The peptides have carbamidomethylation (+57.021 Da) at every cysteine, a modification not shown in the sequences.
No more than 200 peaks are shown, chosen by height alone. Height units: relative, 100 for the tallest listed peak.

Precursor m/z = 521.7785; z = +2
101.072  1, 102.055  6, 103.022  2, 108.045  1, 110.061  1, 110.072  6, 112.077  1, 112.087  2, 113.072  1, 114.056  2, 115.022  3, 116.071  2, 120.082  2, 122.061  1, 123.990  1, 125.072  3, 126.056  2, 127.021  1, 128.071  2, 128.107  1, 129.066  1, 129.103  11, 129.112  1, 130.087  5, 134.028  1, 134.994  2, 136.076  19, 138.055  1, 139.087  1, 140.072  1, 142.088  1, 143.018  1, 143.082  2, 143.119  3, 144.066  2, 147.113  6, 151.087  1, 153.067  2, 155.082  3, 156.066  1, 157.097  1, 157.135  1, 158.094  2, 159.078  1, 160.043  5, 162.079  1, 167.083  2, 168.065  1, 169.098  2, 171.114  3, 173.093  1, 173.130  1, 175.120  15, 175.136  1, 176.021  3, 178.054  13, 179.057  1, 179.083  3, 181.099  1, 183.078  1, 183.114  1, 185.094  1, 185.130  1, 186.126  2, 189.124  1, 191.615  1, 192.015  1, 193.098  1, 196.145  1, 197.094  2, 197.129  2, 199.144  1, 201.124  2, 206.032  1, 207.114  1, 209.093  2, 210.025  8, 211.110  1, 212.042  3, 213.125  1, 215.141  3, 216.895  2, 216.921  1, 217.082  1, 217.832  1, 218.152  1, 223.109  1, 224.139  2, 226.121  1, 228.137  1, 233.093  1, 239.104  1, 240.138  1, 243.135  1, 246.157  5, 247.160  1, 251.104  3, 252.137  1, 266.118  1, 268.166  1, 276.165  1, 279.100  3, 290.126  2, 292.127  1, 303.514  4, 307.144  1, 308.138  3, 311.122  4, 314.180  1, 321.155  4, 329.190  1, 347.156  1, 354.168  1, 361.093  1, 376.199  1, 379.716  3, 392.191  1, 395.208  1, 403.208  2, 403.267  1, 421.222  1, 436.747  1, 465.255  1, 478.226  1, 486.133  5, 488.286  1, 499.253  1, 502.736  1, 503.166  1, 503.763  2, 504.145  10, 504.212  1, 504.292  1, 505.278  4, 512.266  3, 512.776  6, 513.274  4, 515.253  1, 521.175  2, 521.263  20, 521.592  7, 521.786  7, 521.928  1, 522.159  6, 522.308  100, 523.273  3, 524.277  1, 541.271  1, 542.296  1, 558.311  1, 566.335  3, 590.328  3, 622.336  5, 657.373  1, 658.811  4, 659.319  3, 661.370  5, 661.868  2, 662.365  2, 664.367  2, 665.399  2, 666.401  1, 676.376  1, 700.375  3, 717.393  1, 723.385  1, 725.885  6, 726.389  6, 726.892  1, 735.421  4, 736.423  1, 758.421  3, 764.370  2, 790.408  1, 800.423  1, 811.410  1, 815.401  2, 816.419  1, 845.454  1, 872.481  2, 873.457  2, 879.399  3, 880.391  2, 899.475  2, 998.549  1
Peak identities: 175.12: y1 | 395.21: y3 | 622.34: y5 | 735.42: y6 | 872.48: y7 | 436.75: y7 2+ | 465.26: y8 2+ | 114.06: b1 | 308.14: b3 | 421.22: b4 | 811.41: b7 | 158.09: y1-NH3 | 153.07: b2-H2O | 290.13: b3-H2O | 143.08: a2 | 512.78: prec-H2O 2+ | 101.07: imm. Q | 110.07: imm. H | 112.09: imm. R-NH3 | 136.08: imm. Y | 513.27: prec-H2O 2+ isotope | 736.42: y6 isotope
Plausible peptides:
1) [+42.0106]-AGHLVQYGR (0.99)
Monoisotopic mass: 1041.5356 Da; Bonds covered: 7 of 8; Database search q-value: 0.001; Stretches of unproven order: V5-Q6

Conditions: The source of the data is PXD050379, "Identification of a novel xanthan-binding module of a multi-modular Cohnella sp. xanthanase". The sample analysed here came from Cohnella sp. A xanthan-degrading Cohnella sp. isolate from spoiled food thickener was grown on LB, glucose mineral medium or xanthan mineral medium. Culture supernatant secretomes (three biological replicates per medium) were compared by label-free proteomics to find xanthan-induced enzymes, leading to the xanthanase CspXan9 and its novel CBM66 xanthan-binding module. Sample conditions: strain: 56 VKM B-36720; genome: JAZDQE000000000; material: culture supernatant (secretome); extract: in-gel tryptic digest. Protease used: trypsin. Spectra were acquired by HCD fragmentation; the instrument was Q Exactive HF.